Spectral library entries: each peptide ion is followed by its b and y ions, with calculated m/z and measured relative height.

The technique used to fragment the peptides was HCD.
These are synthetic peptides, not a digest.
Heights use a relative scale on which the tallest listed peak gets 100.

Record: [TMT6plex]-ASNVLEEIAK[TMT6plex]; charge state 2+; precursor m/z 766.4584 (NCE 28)
301.2073=45% b1
376.2757=100% y1
388.2393=18% b2
447.3128=69% y2
502.2823=31% b3
560.3969=46% y3
601.3507=57% b4
689.4395=48% y4
714.4348=48% b5
818.4821=43% y5
843.4774=55% b6
931.5662=69% y6
972.5200=42% b7
1030.6345=19% y7
1085.6040=35% b8
1144.6775=11% y8
1156.6411=38% b9
1231.7096=39% y9

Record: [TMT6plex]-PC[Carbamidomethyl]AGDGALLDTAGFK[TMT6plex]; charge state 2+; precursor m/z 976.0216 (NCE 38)
327.2230=4% b1
376.2757=97% y1
487.2536=48% b2
523.3442=28% y2
558.2907=29% b3
580.3656=63% y3
615.3122=14% b4
651.4027=26% y4
730.3391=100% b5
752.4504=71% y5
787.3606=20% b6
858.3977=43% b7
867.4774=20% y6
971.4818=31% b8
980.5614=15% y7
1084.5658=13% b9
1093.6455=9% y8
1164.6826=2% y9
1199.5928=38% b10
1221.7041=24% y10
1300.6405=6% b11
1336.7310=2% y11
1371.6776=4% b12
1393.7524=4% y12
1428.6991=3% b13
1464.7896=2% y13
1575.7675=1% b14

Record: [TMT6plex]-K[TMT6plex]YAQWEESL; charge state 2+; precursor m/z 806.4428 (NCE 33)
132.1019=4% y1
219.1339=8% y2
348.1765=2% y3
475.2972=34% b4++
568.3369=27% b5++
587.4281=8% b1
632.8582=83% b6++
663.2985=2% y5
697.3795=100% b7++
740.8954=49% b8++
821.5286=7% b3
949.5871=12% b4
1135.6664=4% b5
1264.7090=4% b6
1393.7516=2% b7

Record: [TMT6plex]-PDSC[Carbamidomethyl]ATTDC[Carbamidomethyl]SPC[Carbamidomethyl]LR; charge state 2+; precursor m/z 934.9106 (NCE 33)
175.1190=32% y1
288.2030=7% y2
327.2230=1% b1
442.2499=100% b2
529.2819=14% b3
545.2864=22% y4
632.3185=8% y5
689.3126=12% b4
760.3497=14% b5
792.3491=93% y6
861.3974=14% b6
907.3760=9% y7
962.4451=6% b7
1008.4237=8% y8
1077.4720=56% b8
1109.4714=8% y9
1180.5085=8% y10
1237.5027=8% b9
1324.5347=15% b10
1340.5392=5% y11
1427.5712=29% y12
1542.5981=3% y13
1581.6180=2% b12
1694.7021=4% b13

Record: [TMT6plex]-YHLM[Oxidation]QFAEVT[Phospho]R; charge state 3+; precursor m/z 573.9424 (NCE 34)
175.1190=17% y1
265.6499=23% b2++
322.1919=46% b3++
393.2336=17% b1
395.7096=63% b4++
459.7389=51% b5++
530.2924=100% b2
533.2731=13% b6++
568.7916=5% b7++
633.3129=5% b8++
643.3765=26% b3
655.2811=2% y5
790.4119=9% b4
802.3495=2% y6

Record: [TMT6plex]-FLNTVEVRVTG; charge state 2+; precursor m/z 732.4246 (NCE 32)
177.0870=6% y2
276.1554=2% y3
377.2386=32% b1
432.2565=4% y4
490.3227=20% b2
531.3250=85% y5
594.8505=44% b8++
604.3656=17% b3
644.3848=7% b9++
660.3675=7% y6
694.9086=31% b10++
705.4133=24% b4
759.4359=11% y7
804.4817=32% b5
860.4836=16% y8
933.5243=100% b6
974.5266=37% y9
1032.5928=13% b7
1087.6106=49% y10

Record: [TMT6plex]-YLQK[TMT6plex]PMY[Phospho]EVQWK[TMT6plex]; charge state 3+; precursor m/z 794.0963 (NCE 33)
376.2757=41% y1
393.2336=25% b1
395.2447=1% y4++
496.3207=100% b4++
506.3176=16% b2
562.3550=39% y2
610.3673=16% b6++
634.3762=17% b3
690.4136=28% y3
695.3274=9% y8++
731.8821=13% b7++
789.4821=18% y4
796.4034=38% b8++
845.9376=23% b9++
873.9564=9% y9++
909.9669=23% b10++
918.5247=6% y5
991.6341=8% b4
994.5276=9% y11++
1003.0066=4% b11++
1161.5543=3% y6
1389.6476=12% y8

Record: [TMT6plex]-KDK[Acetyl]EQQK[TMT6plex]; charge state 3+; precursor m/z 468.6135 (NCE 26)
252.6708=5% y2++
316.7001=10% y3++
322.2025=54% b3++
376.2757=100% y1
386.7238=41% b4++
450.7531=18% b5++
466.2741=3% y5++
473.2921=30% b2
504.3343=61% y2
514.7823=13% b6++
632.3929=33% y3
643.3976=38% b3
761.4355=7% y4
772.4402=40% b4
900.4988=3% b5

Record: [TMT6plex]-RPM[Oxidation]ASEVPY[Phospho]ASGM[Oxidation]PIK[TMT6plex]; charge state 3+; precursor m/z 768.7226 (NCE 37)
293.7099=21% y3++
367.2276=2% y4++
376.2757=58% y1
386.2713=15% b1
394.7180=2% b5++
459.2393=42% b6++
489.3598=16% y2
508.7735=28% b7++
557.2999=6% b8++
586.4125=100% y3
644.8141=6% y9++
678.8146=6% b9++
714.3333=3% b10++
733.4479=2% y4
786.3600=2% b12++
788.4286=1% b5
790.4694=4% y5
877.5015=4% y6
917.4712=12% b6
948.5386=2% y7
1016.5396=12% b7
1288.6210=2% y9

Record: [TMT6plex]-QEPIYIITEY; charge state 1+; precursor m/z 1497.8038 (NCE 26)
358.2288=7% b1
487.2714=41% b2
584.3242=3% b3
697.4082=32% b4
860.4716=60% b5
973.5556=98% b6
1011.5397=8% y8
1086.6396=100% b7
1140.5823=3% y9
1187.6874=32% b8
1316.7300=57% b9